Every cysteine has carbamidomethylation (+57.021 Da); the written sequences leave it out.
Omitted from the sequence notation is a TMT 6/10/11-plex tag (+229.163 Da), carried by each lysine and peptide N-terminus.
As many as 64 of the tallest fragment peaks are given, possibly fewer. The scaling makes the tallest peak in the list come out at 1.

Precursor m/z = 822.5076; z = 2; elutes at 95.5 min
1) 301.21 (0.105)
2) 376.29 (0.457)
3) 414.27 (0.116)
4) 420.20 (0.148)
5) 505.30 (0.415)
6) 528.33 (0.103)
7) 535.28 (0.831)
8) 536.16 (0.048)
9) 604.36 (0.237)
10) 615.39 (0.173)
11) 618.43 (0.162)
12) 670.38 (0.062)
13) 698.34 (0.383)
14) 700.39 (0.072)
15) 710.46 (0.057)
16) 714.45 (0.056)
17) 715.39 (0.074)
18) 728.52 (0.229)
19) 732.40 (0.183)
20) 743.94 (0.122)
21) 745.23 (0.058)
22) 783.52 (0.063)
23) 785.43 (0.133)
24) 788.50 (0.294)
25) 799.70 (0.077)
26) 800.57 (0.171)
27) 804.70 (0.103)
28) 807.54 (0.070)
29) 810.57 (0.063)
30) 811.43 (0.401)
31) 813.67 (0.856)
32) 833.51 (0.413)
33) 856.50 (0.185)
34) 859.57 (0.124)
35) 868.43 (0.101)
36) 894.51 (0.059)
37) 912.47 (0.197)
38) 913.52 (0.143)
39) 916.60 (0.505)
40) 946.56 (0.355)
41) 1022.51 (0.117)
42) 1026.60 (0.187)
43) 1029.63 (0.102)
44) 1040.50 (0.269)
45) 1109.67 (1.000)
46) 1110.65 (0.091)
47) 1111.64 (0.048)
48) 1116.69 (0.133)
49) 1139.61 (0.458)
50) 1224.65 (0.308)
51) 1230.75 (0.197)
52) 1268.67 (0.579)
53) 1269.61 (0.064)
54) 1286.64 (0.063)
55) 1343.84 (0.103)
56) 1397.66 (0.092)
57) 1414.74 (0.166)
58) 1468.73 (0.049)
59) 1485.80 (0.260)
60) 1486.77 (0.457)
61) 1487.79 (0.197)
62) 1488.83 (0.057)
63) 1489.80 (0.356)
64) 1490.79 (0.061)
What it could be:
1. AINSLGAGIIEK: secure
PTMs: only the fixed ones; Formula: C68[13C]8H132N16[15N]2O21; Theoretical neutral mass: 1643.0024 Da; Precursor mass error: -1.0 ppm; Cleavages seen: 10 of 11; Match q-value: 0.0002; Source protein: Lysine-specific histone demethylase 2 (KDM1B, Q8NB78); Species: Homo sapiens
What each peak is:
1) 301.21 (0.105) = b1
2) 376.29 (0.457) = y1
3) 414.27 (0.116) = b2
4) 420.20 (0.148) = ?
5) 505.30 (0.415) = y2
6) 528.33 (0.103) = b3
7) 535.28 (0.831) = ?
8) 536.16 (0.048) = ?
9) 604.36 (0.237) = ?
10) 615.39 (0.173) = b4
11) 618.43 (0.162) = y3
12) 670.38 (0.062) = ?
13) 698.34 (0.383) = ?
14) 700.39 (0.072) = a5
15) 710.46 (0.057) = b5-H2O
16) 714.45 (0.056) = y4-NH3
17) 715.39 (0.074) = ?
18) 728.52 (0.229) = b5
19) 732.40 (0.183) = ?
20) 743.94 (0.122) = ?
21) 745.23 (0.058) = ?
22) 783.52 (0.063) = ?
23) 785.43 (0.133) = b6
24) 788.50 (0.294) = y5
25) 799.70 (0.077) = ?
26) 800.57 (0.171) = ?
27) 804.70 (0.103) = ?
28) 807.54 (0.070) = ?
29) 810.57 (0.063) = ?
30) 811.43 (0.401) = ?
31) 813.67 (0.856) = p-H2O(2+)
32) 833.51 (0.413) = ?
33) 856.50 (0.185) = b7
34) 859.57 (0.124) = y6
35) 868.43 (0.101) = ?
36) 894.51 (0.059) = ?
37) 912.47 (0.197) = ?
38) 913.52 (0.143) = ?
39) 916.60 (0.505) = y7
40) 946.56 (0.355) = ?
41) 1022.51 (0.117) = ?
42) 1026.60 (0.187) = b9
43) 1029.63 (0.102) = y8
44) 1040.50 (0.269) = ?
45) 1109.67 (1.000) = ?
46) 1110.65 (0.091) = ?
47) 1111.64 (0.048) = ?
48) 1116.69 (0.133) = y9
49) 1139.61 (0.458) = b10
50) 1224.65 (0.308) = ?
51) 1230.75 (0.197) = y10
52) 1268.67 (0.579) = b11
53) 1269.61 (0.064) = b11+i
54) 1286.64 (0.063) = ?
55) 1343.84 (0.103) = y11
56) 1397.66 (0.092) = ?
57) 1414.74 (0.166) = ?
58) 1468.73 (0.049) = ?
59) 1485.80 (0.260) = ?
60) 1486.77 (0.457) = ?
61) 1487.79 (0.197) = ?
62) 1488.83 (0.057) = ?
63) 1489.80 (0.356) = ?
64) 1490.79 (0.061) = ?

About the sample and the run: This sample is of Homo sapiens origin. Experimental condition: fraction: 17. Proteins were cut into peptides with trypsin. Fragmentation: CID; instrument: Orbitrap Fusion Lumos. MS2 resolution: low (0.5 m/z tolerance).